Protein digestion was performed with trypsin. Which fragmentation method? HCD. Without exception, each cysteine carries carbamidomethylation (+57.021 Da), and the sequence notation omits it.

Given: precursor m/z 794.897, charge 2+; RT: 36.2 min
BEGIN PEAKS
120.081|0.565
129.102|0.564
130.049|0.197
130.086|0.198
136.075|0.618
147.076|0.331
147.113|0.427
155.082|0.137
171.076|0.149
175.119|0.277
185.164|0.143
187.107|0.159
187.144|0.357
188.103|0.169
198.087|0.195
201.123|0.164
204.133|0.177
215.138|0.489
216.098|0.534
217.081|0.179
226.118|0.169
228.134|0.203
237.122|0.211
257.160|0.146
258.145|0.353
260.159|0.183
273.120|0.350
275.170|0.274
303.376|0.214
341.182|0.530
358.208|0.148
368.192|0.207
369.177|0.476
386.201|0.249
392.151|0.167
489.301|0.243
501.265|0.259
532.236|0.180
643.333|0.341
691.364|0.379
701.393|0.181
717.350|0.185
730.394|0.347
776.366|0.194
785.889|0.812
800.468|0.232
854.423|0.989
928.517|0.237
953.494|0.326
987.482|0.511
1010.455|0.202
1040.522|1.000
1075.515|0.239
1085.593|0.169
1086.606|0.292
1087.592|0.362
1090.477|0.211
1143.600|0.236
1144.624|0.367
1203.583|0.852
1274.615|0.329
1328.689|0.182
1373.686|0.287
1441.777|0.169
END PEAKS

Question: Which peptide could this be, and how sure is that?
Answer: QSGLYSVYSDTIQK
Certainty: 0.99
Competing matches: none close

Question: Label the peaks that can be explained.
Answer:
147.113: y1
275.170: y2
489.301: y4
691.364: y6
854.423: y7
953.494: y8
1040.522: y9
1203.583: y10
1373.686: y12
216.098: b2
273.120: b3
386.201: b4
129.102: y1-H2O
130.086: y1-NH3
257.160: y2-H2O
258.145: y2-NH3
198.087: b2-H2O
368.192: b4-H2O
369.177: b4-NH3
532.236: b5-NH3
717.350: b7-H2O
188.103: a2
358.208: a4
785.889: p-H2O++
187.107: internal SV
187.144: internal TI-CO
215.138: internal TI
217.081: internal DT
136.075: imm. Y

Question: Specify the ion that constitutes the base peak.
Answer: You are looking at y9 at m/z 1040.522, which corresponds to the last 9 residues (SVYSDTIQK), charge 1+.

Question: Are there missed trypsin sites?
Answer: Missed sites: 0.

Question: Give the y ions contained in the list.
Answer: y1, y2, y4, y6, y7, y8, y9, y10 and y12.